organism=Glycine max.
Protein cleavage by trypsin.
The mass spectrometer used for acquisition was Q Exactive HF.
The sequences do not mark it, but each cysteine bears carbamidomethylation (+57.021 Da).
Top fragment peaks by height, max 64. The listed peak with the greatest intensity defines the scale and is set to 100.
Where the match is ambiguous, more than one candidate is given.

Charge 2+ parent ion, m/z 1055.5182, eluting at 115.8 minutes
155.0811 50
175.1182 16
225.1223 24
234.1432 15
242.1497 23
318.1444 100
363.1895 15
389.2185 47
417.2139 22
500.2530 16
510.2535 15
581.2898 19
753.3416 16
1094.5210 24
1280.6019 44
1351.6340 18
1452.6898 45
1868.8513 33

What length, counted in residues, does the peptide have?
Peptide length = 19 residues.

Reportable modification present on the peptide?
No, none to report.

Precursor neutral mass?
2109.022 Da, which is the difference m/z − 1.00728 multiplied by 2.

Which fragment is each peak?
[(234.1432, "y2"), (363.1895, "y3"), (510.2535, "y4"), (581.2898, "y5"), (753.3416, "y7"), (1094.5210, "y10"), (1280.6019, "y11"), (1351.6340, "y12"), (1452.6898, "y13"), (1868.8513, "y17"), (242.1497, "b2"), (225.1223, "b2-NH3"), (155.0811, "internal PG"), (318.1444, "internal PGY"), (417.2139, "internal PGYV")]

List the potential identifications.
LQPGYVTAWNNLGDAFESK
Reliability: 0.99

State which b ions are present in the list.
b2.

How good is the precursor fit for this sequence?
The calculated m/z comes out at 1055.5156, for an error of +2.4 ppm.

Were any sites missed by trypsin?
No.

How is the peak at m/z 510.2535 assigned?
The ion at m/z 510.2535 is y4, corresponding to the last 4 residues (FESK), charge 1+.